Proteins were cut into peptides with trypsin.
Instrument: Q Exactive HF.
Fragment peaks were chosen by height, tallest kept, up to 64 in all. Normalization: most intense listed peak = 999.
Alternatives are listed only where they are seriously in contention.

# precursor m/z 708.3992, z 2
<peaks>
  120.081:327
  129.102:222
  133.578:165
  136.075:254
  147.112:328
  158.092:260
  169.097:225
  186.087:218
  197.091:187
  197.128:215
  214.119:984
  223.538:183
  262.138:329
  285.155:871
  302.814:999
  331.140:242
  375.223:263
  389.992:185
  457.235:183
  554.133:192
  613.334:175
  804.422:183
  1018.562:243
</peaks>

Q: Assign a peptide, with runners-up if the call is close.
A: VNALTLMQAVLDK, 99%

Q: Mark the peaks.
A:
129.102 y1-H2O
147.112 y1
158.092 internal NA-CO
186.087 internal NA
197.091 b2-NH3
214.119 b2
262.138 y2
285.155 b3
331.140 internal MQA
375.223 y3
804.422 y7
1018.562 y9

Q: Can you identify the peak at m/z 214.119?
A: m/z 214.119 is labelled b2, which refers to the first 2 residues (VN), charge 1+.

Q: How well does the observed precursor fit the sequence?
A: Taking 708.4000 as the calculated m/z, the error equals -1.1 ppm.